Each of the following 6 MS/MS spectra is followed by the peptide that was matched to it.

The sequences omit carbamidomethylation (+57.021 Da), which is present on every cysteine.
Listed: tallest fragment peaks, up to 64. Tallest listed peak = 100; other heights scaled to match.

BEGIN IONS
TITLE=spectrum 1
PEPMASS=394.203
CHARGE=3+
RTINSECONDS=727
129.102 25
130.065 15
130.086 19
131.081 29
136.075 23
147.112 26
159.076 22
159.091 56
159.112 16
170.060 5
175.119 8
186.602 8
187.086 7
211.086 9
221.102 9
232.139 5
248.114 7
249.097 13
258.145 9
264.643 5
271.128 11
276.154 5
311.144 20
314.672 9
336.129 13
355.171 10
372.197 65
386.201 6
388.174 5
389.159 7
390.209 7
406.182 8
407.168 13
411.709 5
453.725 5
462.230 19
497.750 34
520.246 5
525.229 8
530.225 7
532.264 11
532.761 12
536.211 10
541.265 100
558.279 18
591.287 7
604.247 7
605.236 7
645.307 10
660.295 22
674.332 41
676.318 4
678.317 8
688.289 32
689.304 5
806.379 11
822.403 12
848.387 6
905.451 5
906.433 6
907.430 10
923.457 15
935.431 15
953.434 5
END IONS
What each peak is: 147.112: y1 +K, 276.154: y2 +E, 822.403: y6, 411.709: y6²⁺, 923.457: y7 +T, 462.230: y7²⁺, 497.750: y8²⁺ +A, 541.265: y9²⁺ +S, 258.145: b3 +VSA, 905.451: b8, 129.102: y1-H2O, 130.086: y1-NH3, 386.201: y3-H2O, 906.433: y7-NH3, 453.725: y7-NH3²⁺, 532.264: y9-H2O²⁺, 532.761: y9-NH3²⁺, 159.112: a2, 520.246: internal TFRD
ID: VSATFRDQEK
Est. probability: 99%
Species: Caenorhabditis elegans

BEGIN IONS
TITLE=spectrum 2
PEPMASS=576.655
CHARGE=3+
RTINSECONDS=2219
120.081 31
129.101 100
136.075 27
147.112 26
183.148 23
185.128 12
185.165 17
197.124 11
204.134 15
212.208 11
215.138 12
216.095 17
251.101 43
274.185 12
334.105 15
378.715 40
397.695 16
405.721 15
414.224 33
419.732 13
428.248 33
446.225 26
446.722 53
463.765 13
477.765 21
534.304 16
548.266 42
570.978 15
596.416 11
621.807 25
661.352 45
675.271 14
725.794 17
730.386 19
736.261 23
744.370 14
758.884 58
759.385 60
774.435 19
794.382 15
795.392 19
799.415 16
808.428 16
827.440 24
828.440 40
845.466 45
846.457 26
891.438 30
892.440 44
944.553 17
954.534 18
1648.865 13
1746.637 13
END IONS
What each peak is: 147.112: y1 +K, 204.134: y2 +G, 548.266: y5 +TNE, 661.352: y6 +L, 774.435: y7 +I, 845.466: y8 +A, 944.553: y9 +V, 954.534: b9, 477.765: b9²⁺, 534.304: b10²⁺ +I, 129.101: y1-H2O, 378.715: y7-H2O²⁺, 828.440: y8-NH3, 463.765: y9-H2O²⁺, 570.978: prec-NH3³⁺
ID: KDSDKPIVAILTNEGK
Est. probability: 90%
Species: Caenorhabditis elegans

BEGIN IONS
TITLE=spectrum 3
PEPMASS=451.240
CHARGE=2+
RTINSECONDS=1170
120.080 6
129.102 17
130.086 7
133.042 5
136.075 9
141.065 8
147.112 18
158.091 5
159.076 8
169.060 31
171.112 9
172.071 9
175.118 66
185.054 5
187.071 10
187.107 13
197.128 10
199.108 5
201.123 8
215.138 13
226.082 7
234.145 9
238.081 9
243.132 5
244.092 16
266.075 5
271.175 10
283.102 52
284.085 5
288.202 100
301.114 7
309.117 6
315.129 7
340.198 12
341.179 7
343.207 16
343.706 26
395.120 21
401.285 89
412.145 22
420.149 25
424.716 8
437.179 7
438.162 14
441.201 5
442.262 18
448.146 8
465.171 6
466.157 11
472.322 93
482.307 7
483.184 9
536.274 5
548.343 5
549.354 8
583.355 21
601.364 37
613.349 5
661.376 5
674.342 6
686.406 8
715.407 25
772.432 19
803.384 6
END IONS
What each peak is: 175.118: y1 +R, 288.202: y2 +L, 401.285: y3 +I, 472.322: y4 +A, 601.364: y5 +E, 715.407: y6 +N, 772.432: y7 +G, 187.071: b2 +EG, 301.114: b3 +N, 158.091: y1-NH3, 271.175: y2-NH3, 583.355: y5-H2O, 169.060: b2-H2O, 283.102: b3-H2O, 284.085: b3-NH3, 412.145: b4-H2O, 483.184: b5-H2O, 159.076: a2, 172.071: internal GN, 226.082: internal NE-H2O, 244.092: internal NE, 315.129: internal NEA
ID: EGNEAILR
Est. probability: 99%
Species: Caenorhabditis elegans

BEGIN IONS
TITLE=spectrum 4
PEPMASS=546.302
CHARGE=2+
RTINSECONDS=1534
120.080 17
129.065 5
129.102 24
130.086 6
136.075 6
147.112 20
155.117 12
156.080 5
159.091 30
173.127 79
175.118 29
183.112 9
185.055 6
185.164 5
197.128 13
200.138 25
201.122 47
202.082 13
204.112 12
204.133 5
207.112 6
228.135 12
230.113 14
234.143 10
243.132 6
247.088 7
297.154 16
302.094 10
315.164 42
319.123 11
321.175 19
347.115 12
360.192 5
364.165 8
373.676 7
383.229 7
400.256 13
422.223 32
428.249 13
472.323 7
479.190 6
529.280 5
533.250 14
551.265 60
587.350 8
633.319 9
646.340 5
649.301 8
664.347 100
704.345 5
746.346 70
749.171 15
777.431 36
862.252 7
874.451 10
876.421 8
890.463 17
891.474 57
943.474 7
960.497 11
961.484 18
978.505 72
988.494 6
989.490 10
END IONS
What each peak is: 147.112: y1 +K, 234.143: y2 +S, 321.175: y3 +S, 422.223: y4 +T, 551.265: y5 +E, 664.347: y6 +I, 777.431: y7 +L, 891.474: y8 +N, 978.505: y9 +S, 201.122: b2 +LS, 315.164: b3 +N, 428.249: b4 +L, 129.102: y1-H2O, 130.086: y1-NH3, 533.250: y5-H2O, 646.340: y6-H2O, 874.451: y8-NH3, 960.497: y9-H2O, 961.484: y9-NH3, 183.112: b2-H2O, 297.154: b3-H2O, 173.127: a2, 400.256: a4, 200.138: internal NL-CO, 202.082: internal SN, 228.135: internal NL, 243.132: internal IE
ID: LSNLIETSSK
Est. probability: 99%
Species: Caenorhabditis elegans

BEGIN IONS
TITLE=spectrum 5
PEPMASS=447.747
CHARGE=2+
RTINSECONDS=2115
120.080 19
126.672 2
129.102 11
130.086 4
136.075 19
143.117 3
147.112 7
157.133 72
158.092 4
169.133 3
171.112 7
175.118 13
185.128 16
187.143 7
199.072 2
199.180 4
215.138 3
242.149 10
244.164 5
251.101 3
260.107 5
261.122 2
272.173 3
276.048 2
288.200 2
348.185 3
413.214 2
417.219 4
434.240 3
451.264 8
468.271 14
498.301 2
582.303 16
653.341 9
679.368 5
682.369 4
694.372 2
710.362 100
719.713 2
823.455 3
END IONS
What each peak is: 175.118: y1 +R, 288.200: y2 +L, 451.264: y3 +Y, 582.303: y4 +M, 653.341: y5 +A, 710.362: y6 +G, 185.128: b2 +AL, 242.149: b3 +G, 158.092: y1-NH3, 434.240: y3-NH3, 157.133: a2, 143.117: internal LG-CO, 171.112: internal LG, 260.107: internal GAM, 136.075: Y immonium
ID: ALGAMYLR
Est. probability: 99%
Species: Caenorhabditis elegans

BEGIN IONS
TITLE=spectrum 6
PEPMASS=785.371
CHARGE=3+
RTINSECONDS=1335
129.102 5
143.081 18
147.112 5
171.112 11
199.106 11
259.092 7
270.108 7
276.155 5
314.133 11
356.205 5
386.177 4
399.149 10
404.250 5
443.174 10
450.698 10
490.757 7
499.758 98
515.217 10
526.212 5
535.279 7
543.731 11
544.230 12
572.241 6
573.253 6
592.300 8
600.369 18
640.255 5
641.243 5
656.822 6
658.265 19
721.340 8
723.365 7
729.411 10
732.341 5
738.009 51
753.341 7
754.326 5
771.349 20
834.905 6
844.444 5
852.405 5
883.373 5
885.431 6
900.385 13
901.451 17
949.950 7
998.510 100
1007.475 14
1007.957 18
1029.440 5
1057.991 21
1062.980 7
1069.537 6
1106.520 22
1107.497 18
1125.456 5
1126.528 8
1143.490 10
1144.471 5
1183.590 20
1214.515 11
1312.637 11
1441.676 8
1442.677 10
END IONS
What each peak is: 147.112: y1 +K, 276.155: y2 +E, 404.250: y3 +K, 600.369: y5 +PV, 729.411: y6 +E, 844.444: y7 +D, 901.451: y8 +G, 998.510: y9 +P, 499.758: y9²⁺, 1069.537: y10 +A, 535.279: y10²⁺, 1183.590: y12 +GG, 592.300: y12²⁺, 1312.637: y13 +E, 656.822: y13²⁺, 1441.676: y14 +E, 721.340: y14²⁺, 834.905: y16²⁺ +NI, 885.431: y17²⁺ +T, 949.950: y18²⁺ +E, 1007.475: y19²⁺ +D, 1057.991: y20²⁺ +T, 1106.520: y21²⁺ +P, 738.009: y21³⁺, 143.081: b2 +AA, 129.102: y1-H2O, 356.205: y6-H2O²⁺, 490.757: y9-H2O²⁺, 171.112: internal PT-CO, 199.106: internal PT, 259.092: internal EE, 270.108: internal PGD, 314.133: internal PTD, 399.149: internal PGDE, 443.174: internal PTDE, 658.265: internal PTDETN, 1442.677: y14 isotope
ID: AAPTDETNIEEGGAPGDEPVKEK
Est. probability: 99%
Species: Caenorhabditis elegans

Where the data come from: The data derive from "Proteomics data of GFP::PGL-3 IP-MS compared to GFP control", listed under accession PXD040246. This one is from Caenorhabditis elegans. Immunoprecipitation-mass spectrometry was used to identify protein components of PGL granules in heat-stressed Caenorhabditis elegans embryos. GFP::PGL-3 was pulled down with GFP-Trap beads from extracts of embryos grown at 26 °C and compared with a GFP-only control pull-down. The sample: material: embryos; treatment: heat stress (26 °C); extract: GFP-Trap immunoprecipitation. Digestion was done with trypsin. Spectra from Orbitrap Exploris 480, fragmentation method HCD.